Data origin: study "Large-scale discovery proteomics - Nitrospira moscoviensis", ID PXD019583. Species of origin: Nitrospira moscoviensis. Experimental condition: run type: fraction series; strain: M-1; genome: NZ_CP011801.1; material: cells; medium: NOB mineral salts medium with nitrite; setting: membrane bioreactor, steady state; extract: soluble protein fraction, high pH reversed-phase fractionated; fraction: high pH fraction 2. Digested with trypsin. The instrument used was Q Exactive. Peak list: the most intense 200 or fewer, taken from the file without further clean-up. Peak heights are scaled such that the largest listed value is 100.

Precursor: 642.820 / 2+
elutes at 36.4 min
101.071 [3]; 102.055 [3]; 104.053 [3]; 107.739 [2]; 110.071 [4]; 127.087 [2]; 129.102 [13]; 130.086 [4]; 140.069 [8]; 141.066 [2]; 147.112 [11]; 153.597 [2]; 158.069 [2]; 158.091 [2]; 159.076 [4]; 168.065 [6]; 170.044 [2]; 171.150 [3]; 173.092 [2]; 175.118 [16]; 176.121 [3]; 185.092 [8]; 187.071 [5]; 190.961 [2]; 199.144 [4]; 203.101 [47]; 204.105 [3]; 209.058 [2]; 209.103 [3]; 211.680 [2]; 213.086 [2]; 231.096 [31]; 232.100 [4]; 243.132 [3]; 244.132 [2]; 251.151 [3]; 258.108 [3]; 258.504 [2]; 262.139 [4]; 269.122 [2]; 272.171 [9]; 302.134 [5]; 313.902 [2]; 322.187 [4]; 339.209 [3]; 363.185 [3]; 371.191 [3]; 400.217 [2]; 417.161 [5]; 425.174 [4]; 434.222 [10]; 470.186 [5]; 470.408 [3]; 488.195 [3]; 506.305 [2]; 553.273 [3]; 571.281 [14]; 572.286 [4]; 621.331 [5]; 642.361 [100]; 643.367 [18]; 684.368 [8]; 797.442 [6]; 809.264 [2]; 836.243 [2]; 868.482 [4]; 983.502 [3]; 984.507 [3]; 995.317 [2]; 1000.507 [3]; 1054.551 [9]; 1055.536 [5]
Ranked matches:
#1 TEADAILHATDK, almost certain
Mods: none
Cleavages seen: 10 of 11
Protein match: Chaperone protein DnaK (dnaK, A0A0K2GIK4)
Position in protein: 523-534
Organism: Nitrospira moscoviensis
Order not fixed by the main ion series: T1-E2
Peak identities: 102.055 [imm. E], 110.071 [imm. H], 129.102 [y1-H2O+], 130.086 [y1-NH3+], 147.112 [y1+], 159.076 [int. AD-CO], 173.092 [int. AT], 187.071 [int. AD], 203.101 [a2+], 204.105 [a2+ isotope], 209.103 [int. HA], 213.086 [b2-H2O+], 231.096 [b2+], 232.100 [b2+ isotope], 244.132 [y2-H2O+], 251.151 [int. LH], 258.108 [int. ADA], 262.139 [y2+], 302.134 [b3+], 322.187 [int. LHA], 363.185 [y3+], 371.191 [int. ADAI], 417.161 [b4+], 425.174 [int. HATD], 434.222 [y4+], 470.186 [b5-H2O+], 488.195 [b5+], 553.273 [y5-H2O+], 571.281 [y5+], 572.286 [y5+ isotope], 684.368 [y6+], 797.442 [y7+], 868.482 [y8+], 983.502 [y9+], 984.507 [y9+ isotope], 1054.551 [y10+]